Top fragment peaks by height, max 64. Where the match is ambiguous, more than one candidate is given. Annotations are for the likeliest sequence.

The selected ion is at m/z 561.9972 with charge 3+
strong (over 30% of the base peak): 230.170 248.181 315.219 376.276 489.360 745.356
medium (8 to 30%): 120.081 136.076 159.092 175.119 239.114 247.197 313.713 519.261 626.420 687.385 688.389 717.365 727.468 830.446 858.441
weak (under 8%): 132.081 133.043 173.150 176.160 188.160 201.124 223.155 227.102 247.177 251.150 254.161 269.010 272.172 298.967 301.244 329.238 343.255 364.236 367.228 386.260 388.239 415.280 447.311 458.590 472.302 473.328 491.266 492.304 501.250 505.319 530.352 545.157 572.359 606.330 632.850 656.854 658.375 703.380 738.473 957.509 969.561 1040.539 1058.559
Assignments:
* 376.276 = y1 +K[TMT6plex]
* 489.360 = y2 +I
* 626.420 = y3 +H
* 313.713 = y3 2+
* 727.468 = y4 +T
* 364.236 = y4 2+
* 858.441 = b5
* 957.509 = b6 +V
* 1058.559 = b7 +T
* 1040.539 = b7-H2O
* 830.446 = a5
* 133.043 = imm(C(cam))
* 230.170 = tag ion
Rank 1: [TMT6plex]-SQRPC[Carbamidomethyl]VTHIK[TMT6plex] (probable)
Mods: a TMT 6/10/11-plex tag on the N-terminus, carbamidomethylation on C5 and a TMT 6/10/11-plex tag on K10
Chemical formula: C67[13C]8H128N20[15N]2O19S
Precursor mass error: +2.5 ppm
Explained intensity: 37%
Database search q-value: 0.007
Neutral mass: 1682.970 Da
Stretches of unproven order: S1-C5

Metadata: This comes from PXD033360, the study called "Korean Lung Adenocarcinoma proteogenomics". Taxon: Homo sapiens. enzyme=trypsin. Acquired on Q Exactive with HCD.